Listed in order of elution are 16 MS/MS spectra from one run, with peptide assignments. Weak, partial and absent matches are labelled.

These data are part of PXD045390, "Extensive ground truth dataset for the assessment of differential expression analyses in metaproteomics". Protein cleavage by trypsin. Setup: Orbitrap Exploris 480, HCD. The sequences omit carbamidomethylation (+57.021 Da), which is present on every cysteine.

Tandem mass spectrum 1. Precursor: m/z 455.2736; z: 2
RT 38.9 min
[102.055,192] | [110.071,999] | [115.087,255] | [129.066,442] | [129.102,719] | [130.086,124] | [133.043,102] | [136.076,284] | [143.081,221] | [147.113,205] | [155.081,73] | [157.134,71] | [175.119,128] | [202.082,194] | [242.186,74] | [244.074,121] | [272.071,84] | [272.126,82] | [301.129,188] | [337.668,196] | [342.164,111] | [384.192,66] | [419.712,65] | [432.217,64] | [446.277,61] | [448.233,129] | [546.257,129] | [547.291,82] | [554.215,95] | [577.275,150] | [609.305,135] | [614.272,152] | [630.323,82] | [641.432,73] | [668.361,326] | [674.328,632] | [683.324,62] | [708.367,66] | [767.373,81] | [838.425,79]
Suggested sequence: LKTISYGK (confidence 0.90)
Calculated monoisotopic mass: 908.5331 Da | Observed mass: 908.533 Da
Matched peaks: {"129.102": "y1-H2O", "130.086": "y1-NH3", "136.076": "Imm-Y", "147.113": "y1", "242.186": "b2", "446.277": "parent-H2O 2+", "668.361": "y6"}

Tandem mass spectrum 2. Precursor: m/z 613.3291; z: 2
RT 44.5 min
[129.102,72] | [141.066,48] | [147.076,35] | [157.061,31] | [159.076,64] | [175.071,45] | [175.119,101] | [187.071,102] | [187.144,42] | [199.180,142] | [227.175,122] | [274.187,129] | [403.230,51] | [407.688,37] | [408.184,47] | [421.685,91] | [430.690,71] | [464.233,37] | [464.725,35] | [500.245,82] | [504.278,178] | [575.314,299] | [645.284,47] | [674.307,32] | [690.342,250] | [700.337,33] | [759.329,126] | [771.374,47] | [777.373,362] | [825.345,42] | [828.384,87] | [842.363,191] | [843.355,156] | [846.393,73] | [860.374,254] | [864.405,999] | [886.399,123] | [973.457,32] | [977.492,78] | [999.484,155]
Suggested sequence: ILIDASHANSGK (confidence 0.90)
Calculated monoisotopic mass: 1224.6463 Da | Observed mass: 1224.644 Da
Matched peaks: {"129.102": "y1-H2O", "199.180": "a2", "227.175": "b2", "500.245": "y10 2+", "700.337": "y7", "771.374": "y8", "886.399": "y9", "999.484": "y10"}
Probable co-eluting peptide: ADNKSENTLSSDATEVR, 3+, precursor 612.96. Ions: y1 175.119, b2 187.071, y2 274.187, y3 403.230, y4 504.278, y5 575.314, b6 645.284, y6 690.342, b7 759.329, y7 777.373, b8 860.374, y8 864.405, b9 973.457, y9 977.492

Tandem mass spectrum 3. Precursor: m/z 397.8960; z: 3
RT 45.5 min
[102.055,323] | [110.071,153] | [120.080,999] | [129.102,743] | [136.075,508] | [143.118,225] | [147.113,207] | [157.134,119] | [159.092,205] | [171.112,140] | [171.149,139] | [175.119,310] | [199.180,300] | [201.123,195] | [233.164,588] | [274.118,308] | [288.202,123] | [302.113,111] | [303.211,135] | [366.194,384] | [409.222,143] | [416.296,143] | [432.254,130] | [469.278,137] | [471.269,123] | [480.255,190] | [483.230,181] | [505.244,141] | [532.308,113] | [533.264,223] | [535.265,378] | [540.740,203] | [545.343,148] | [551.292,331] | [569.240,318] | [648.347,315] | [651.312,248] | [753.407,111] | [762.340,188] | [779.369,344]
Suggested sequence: KLEEFEIRK (confidence 0.99)
Calculated monoisotopic mass: 1190.6659 Da | Observed mass: 1190.666 Da
Matched peaks: {"102.055": "Imm-E", "120.080": "Imm-F", "129.102": "y1-H2O", "147.113": "y1", "303.211": "y2", "416.296": "y3", "545.343": "y4"}
Probable co-eluting peptide: M[Oxidation]PAAFSR, 2+, precursor 398.19. Ions: y1 175.119, y3 409.222, y4 480.255, y5 551.292, y6 648.347

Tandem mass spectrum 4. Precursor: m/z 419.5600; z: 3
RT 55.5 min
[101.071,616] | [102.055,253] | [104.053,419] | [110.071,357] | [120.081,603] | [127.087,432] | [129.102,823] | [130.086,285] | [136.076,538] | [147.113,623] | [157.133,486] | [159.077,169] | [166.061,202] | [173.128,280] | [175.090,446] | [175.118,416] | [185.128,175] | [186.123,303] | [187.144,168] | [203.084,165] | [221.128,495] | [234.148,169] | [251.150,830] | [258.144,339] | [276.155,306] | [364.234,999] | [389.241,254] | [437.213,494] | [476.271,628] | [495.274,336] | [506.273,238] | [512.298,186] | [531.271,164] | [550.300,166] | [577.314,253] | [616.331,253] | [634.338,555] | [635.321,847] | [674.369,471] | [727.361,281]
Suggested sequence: LHLMQGTSLEK (confidence 0.99)
Calculated monoisotopic mass: 1255.6595 Da | Observed mass: 1255.658 Da
Matched peaks: {"101.071": "Imm-Q", "102.055": "Imm-E", "104.053": "Imm-M", "110.071": "Imm-H", "129.102": "y1-H2O", "130.086": "y1-NH3", "147.113": "y1", "159.077": "internal GT", "251.150": "b2", "258.144": "y2-H2O", "276.155": "y2", "364.234": "b3", "389.241": "y3", "476.271": "y4", "495.274": "b4", "577.314": "y5", "616.331": "y6-H2O", "634.338": "y6"}

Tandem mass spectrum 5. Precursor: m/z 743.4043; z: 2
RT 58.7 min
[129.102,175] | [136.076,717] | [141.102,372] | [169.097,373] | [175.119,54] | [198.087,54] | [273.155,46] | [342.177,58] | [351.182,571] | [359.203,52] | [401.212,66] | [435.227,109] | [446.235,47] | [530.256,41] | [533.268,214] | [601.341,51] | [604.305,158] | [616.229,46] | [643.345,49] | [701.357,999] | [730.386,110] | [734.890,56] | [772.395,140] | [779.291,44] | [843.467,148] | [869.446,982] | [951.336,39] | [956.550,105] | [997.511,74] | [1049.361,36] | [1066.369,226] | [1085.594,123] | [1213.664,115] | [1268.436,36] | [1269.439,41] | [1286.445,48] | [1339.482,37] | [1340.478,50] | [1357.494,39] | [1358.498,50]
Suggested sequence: SGKQELLENVVNR (confidence 0.90)
Calculated monoisotopic mass: 1484.7947 Da | Observed mass: 1484.794 Da
Matched peaks: {"175.119": "y1", "273.155": "b3", "401.212": "b4", "530.256": "b5", "601.341": "y5", "643.345": "b6", "730.386": "y6", "734.890": "parent-NH3 2+", "843.467": "y7", "956.550": "y8", "1085.594": "y9", "1213.664": "y10"}

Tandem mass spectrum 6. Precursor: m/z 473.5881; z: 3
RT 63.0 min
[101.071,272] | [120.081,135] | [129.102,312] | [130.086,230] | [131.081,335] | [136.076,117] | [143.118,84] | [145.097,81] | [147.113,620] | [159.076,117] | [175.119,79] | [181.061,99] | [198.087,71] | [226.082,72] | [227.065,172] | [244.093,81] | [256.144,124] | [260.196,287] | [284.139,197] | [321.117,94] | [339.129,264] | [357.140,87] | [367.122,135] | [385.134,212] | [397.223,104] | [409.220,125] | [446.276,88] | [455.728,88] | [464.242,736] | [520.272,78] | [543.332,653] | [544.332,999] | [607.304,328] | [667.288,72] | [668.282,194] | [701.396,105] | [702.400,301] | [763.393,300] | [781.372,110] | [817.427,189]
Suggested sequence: TAAEGLIGVSSQGTK (confidence 0.90)
Calculated monoisotopic mass: 1417.7413 Da | Observed mass: 1417.742 Da
Matched peaks: {"101.071": "Imm-Q", "129.102": "y1-H2O", "130.086": "y1-NH3", "145.097": "a2", "147.113": "y1", "520.272": "y5", "607.304": "y6", "763.393": "y8"}

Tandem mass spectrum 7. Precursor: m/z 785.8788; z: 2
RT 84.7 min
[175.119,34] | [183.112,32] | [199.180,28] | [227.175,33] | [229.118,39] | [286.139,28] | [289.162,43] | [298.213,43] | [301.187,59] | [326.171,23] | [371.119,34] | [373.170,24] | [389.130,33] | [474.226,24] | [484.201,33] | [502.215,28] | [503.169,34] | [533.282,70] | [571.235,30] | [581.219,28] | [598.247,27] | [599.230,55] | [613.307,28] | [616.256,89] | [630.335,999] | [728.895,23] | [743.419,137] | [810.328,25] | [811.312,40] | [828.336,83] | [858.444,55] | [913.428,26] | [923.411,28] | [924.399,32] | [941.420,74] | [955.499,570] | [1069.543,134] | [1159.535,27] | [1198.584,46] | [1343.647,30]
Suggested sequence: IDGSENPDIPPFGGR (confidence 0.99)
Calculated monoisotopic mass: 1569.7423 Da | Observed mass: 1569.743 Da
Matched peaks: {"175.119": "y1", "229.118": "b2", "286.139": "b3", "289.162": "y3", "326.171": "internal PDI", "373.170": "b4", "389.130": "internal DGSE", "484.201": "b5-H2O", "502.215": "b5", "533.282": "y5", "598.247": "b6-H2O", "599.230": "b6-NH3", "613.307": "y6-NH3", "616.256": "b6", "630.335": "y6", "743.419": "y7", "810.328": "b8-H2O", "811.312": "b8-NH3", "828.336": "b8", "858.444": "y8", "913.428": "a9", "923.411": "b9-H2O", "924.399": "b9-NH3", "941.420": "b9", "955.499": "y9", "1069.543": "y10", "1198.584": "y11"}

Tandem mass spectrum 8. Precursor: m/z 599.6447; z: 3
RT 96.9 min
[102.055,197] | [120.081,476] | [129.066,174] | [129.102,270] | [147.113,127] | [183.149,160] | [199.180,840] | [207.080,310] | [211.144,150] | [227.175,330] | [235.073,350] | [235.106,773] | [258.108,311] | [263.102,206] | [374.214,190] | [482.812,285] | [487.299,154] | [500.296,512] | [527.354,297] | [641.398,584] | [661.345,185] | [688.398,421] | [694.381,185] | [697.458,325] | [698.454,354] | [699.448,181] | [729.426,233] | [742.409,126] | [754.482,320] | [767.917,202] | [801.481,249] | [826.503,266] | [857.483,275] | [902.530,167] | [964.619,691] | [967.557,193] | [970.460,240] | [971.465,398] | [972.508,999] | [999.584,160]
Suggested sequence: DFFATFTPKPVAEAQK (confidence 0.90)
Calculated monoisotopic mass: 1795.9145 Da | Observed mass: 1795.912 Da
Matched peaks: {"102.055": "Imm-E", "120.081": "Imm-F", "129.102": "y1-H2O", "147.113": "y1", "235.106": "a2", "263.102": "b2", "694.381": "y13 2+", "742.409": "y7", "767.917": "y14 2+", "967.557": "y9"}
Probable co-eluting peptide: AGELEGIPLGIK, 2+, precursor 598.85. Ions: b2 129.066, b3 258.108, y5 527.354, y7 697.458, y8 826.503

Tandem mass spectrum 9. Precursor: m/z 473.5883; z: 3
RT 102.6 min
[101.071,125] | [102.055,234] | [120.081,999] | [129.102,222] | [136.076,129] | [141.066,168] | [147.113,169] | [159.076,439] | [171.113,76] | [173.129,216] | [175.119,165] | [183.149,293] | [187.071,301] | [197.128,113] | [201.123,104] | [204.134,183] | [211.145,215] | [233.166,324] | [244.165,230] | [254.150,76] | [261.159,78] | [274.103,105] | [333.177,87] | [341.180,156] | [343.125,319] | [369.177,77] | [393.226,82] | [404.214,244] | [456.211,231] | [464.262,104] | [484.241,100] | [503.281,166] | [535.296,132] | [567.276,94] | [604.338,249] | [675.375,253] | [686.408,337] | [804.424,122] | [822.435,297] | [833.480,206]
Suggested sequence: GESLPIFATVAEGK (confidence 0.99)
Calculated monoisotopic mass: 1417.7453 Da | Observed mass: 1417.743 Da
Matched peaks: {"102.055": "Imm-E", "120.081": "Imm-F", "129.102": "y1-H2O", "147.113": "y1", "159.076": "a2", "171.113": "internal VA", "173.129": "internal SL-CO", "183.149": "internal LP-CO", "187.071": "b2", "201.123": "internal SL", "204.134": "y2", "211.145": "internal LP", "233.166": "internal IF-CO", "261.159": "internal IF", "274.103": "b3", "333.177": "y3", "369.177": "b4-H2O", "404.214": "y4", "484.241": "b5", "503.281": "y5", "804.424": "y8-H2O", "822.435": "y8"}

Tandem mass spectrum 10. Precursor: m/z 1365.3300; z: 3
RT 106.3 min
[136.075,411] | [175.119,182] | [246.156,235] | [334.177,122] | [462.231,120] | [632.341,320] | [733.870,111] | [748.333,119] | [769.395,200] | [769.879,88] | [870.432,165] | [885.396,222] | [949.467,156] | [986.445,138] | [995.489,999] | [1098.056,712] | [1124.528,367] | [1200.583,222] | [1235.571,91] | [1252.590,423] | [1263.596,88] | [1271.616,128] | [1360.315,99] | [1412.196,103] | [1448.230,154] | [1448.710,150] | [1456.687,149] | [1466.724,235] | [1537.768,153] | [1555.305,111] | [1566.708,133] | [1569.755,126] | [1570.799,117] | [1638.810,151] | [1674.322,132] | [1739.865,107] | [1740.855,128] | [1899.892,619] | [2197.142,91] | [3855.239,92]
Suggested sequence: GIYPEGMHTTIANALNTDPSISATTATLQEPEHGLSEAR (confidence 0.99)
Calculated monoisotopic mass: 4092.9699 Da | Observed mass: 4092.968 Da
Matched peaks: {"136.075": "Imm-Y", "175.119": "y1", "246.156": "y2", "334.177": "b3", "462.231": "y4", "632.341": "y6", "733.870": "y13 2+", "748.333": "b7", "769.395": "y7", "870.432": "y16 2+", "885.396": "b8", "949.467": "y18 2+", "986.445": "b9", "995.489": "y9", "1098.056": "y21 2+", "1124.528": "y10", "1200.583": "b11", "1235.571": "y11-NH3", "1252.590": "y11", "1271.616": "b12", "1412.196": "y27 2+", "1448.710": "y13-H2O", "1456.687": "b14", "1466.724": "y13", "1537.768": "y14", "1569.755": "b15", "1638.810": "y15", "1739.865": "y16", "1740.855": "y16 iso1", "1899.892": "b18"}

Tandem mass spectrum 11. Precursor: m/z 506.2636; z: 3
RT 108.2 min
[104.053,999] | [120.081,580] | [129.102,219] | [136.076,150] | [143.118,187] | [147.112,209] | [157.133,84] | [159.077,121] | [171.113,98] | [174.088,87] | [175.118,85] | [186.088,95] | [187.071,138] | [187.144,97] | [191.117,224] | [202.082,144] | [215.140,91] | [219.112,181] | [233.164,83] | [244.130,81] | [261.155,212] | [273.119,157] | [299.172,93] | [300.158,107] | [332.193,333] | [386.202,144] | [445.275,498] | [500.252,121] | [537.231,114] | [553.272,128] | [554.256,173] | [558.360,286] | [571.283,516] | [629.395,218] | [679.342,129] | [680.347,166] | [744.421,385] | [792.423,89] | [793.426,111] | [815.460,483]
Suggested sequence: NSALNAMADAILANK (confidence 0.99)
Calculated monoisotopic mass: 1515.7715 Da | Observed mass: 1515.769 Da
Matched peaks: {"104.053": "Imm-M", "129.102": "y1-H2O", "147.112": "y1", "159.077": "internal SA", "174.088": "a2", "186.088": "internal NA", "187.071": "internal AD", "202.082": "b2", "244.130": "y2-NH3", "261.155": "y2", "273.119": "b3", "299.172": "internal ALN", "332.193": "y3", "386.202": "b4", "445.275": "y4", "553.272": "b6-H2O", "554.256": "b6-NH3", "558.360": "y5", "571.283": "b6", "629.395": "y6", "744.421": "y7", "815.460": "y8"}

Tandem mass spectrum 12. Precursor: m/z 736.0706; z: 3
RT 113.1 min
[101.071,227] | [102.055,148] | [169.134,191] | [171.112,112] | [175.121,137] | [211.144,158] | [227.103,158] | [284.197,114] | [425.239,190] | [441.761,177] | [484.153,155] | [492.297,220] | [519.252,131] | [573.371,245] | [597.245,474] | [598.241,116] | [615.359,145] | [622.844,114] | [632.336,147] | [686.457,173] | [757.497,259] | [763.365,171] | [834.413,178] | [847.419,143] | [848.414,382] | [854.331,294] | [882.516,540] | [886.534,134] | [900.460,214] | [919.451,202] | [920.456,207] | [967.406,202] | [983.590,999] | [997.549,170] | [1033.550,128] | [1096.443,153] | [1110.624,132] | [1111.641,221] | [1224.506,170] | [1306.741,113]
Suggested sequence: VAILSGCAQPVLDPGINAAAIR (confidence 0.90)
Calculated monoisotopic mass: 2205.1940 Da | Observed mass: 2205.190 Da
Matched peaks: {"101.071": "Imm-Q", "171.112": "b2", "175.121": "y1", "284.197": "b3", "425.239": "internal PVLD", "441.761": "y9 2+", "615.359": "y6", "882.516": "y9", "900.460": "b9", "997.549": "y10", "1110.624": "y11", "1306.741": "y13"}

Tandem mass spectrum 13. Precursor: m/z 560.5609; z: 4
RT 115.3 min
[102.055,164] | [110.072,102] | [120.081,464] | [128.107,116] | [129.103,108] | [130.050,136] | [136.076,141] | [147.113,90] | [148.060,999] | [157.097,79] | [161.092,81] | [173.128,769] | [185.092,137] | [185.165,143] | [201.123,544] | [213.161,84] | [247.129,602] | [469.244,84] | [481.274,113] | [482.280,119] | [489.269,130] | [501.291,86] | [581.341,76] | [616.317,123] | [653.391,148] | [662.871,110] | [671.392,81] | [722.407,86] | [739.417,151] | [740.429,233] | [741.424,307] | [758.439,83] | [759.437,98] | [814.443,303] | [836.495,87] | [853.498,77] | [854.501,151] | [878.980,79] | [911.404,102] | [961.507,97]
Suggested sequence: VTPSVANFVLIHFPEIDGKR (confidence 0.60)
Observed mass: 2238.214 Da
Matched peaks: {"102.055": "Imm-E", "110.072": "Imm-H", "120.081": "Imm-F", "173.128": "a2", "201.123": "b2", "469.244": "internal PSVAN", "662.871": "y11 2+", "814.443": "y7", "961.507": "y8"}

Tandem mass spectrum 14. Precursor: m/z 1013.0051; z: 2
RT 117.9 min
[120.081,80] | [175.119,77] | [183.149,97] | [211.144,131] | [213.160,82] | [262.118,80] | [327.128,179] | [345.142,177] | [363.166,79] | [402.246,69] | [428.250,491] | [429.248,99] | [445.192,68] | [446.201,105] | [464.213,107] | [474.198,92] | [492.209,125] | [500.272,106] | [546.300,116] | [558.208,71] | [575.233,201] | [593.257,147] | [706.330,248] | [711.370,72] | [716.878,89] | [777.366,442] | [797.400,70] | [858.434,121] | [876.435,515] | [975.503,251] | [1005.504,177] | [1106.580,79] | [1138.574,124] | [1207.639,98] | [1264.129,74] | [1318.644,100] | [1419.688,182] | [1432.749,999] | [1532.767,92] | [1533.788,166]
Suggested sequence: ETNFTPGATAEALFFPPSK (confidence 0.90)
Calculated monoisotopic mass: 2023.9891 Da | Observed mass: 2023.996 Da
Matched peaks: {"120.081": "Imm-F", "262.118": "internal NF", "327.128": "b3-H2O", "345.142": "b3", "363.166": "internal TNF", "428.250": "y4", "464.213": "a4", "474.198": "b4-H2O", "492.209": "b4", "593.257": "b5", "716.878": "y14 2+", "1106.580": "y10", "1207.639": "y11", "1432.749": "y14", "1533.788": "y15"}
Probable co-eluting peptide: VLASEPAEGQGVAGQLLTDDLVVACGSGAVR, 3+, precursor 1013.85. Ions: y1 175.119, b2 213.160, y4 402.246, b5 500.272, y6 546.300, y7 706.330, y8 777.366, b8 797.400, y9 876.435, y10 975.503, b12 1138.574, y13 1318.644, y14 1419.688, y15 1532.767

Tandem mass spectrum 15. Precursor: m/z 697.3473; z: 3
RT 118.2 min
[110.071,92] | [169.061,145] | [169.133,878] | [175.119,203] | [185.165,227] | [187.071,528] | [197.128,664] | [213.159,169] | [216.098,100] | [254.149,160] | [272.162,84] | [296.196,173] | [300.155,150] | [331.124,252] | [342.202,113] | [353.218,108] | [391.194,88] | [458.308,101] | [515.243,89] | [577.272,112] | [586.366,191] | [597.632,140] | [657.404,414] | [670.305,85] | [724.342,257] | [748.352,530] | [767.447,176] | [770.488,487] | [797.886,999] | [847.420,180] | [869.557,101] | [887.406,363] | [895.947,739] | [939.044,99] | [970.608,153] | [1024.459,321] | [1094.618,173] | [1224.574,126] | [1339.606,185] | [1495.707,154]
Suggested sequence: EGIPVVGVDSLHYFWSER (confidence 0.99)
Calculated monoisotopic mass: 2089.0269 Da | Observed mass: 2089.020 Da
Matched peaks: {"110.071": "Imm-H", "169.061": "b2-H2O", "169.133": "internal PV-CO", "175.119": "y1", "187.071": "b2", "197.128": "internal PV", "272.162": "a3", "296.196": "internal PVV", "300.155": "b3", "353.218": "internal PVVG", "391.194": "y3", "577.272": "y4", "597.632": "y15 3+", "670.305": "y10 2+", "724.342": "y5", "748.352": "y12 2+", "797.886": "y13 2+", "847.420": "y14 2+", "887.406": "y6", "895.947": "y15 2+", "1024.459": "y7", "1224.574": "y9", "1339.606": "y10", "1495.707": "y12"}
Probable co-eluting peptide: TNDIAGDGTTTATVLAQAIVR, 3+, precursor 696.70. Ions: b2 216.098, b3 331.124, y4 458.308, b5 515.243, y5 586.366, y6 657.404, y7 770.488, y8 869.557, y9 970.608

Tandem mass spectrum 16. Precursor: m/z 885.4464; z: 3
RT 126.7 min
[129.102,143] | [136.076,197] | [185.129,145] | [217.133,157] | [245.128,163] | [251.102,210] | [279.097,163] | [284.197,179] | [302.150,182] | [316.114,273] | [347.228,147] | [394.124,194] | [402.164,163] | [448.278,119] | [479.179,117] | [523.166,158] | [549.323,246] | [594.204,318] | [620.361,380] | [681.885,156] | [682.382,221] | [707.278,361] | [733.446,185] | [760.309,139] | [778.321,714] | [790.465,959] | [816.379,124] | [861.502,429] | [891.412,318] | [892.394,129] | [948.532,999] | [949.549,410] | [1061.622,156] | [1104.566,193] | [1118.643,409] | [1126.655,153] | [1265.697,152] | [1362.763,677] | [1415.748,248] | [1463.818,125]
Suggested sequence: DYDEALAIANDTPFGLSAGIATTSLK (confidence 0.99)
Calculated monoisotopic mass: 2653.3123 Da | Observed mass: 2653.317 Da
Matched peaks: {"129.102": "y1-H2O", "136.076": "Imm-Y", "185.129": "internal AL", "217.133": "internal PF-CO", "245.128": "internal PF", "251.102": "a2", "279.097": "b2", "302.150": "internal PFG", "316.114": "internal DEA", "347.228": "y3", "394.124": "b3", "402.164": "internal ANDT", "448.278": "y4", "479.179": "internal YDEA", "523.166": "b4", "549.323": "y5", "594.204": "b5", "620.361": "y6", "681.885": "y14 2+", "682.382": "y14 2+ iso1", "733.446": "y7", "760.309": "b7-H2O", "778.321": "b7", "790.465": "y8", "861.502": "y9", "891.412": "b8", "948.532": "y10", "1061.622": "y11", "1118.643": "y12", "1265.697": "y13", "1362.763": "y14", "1463.818": "y15"}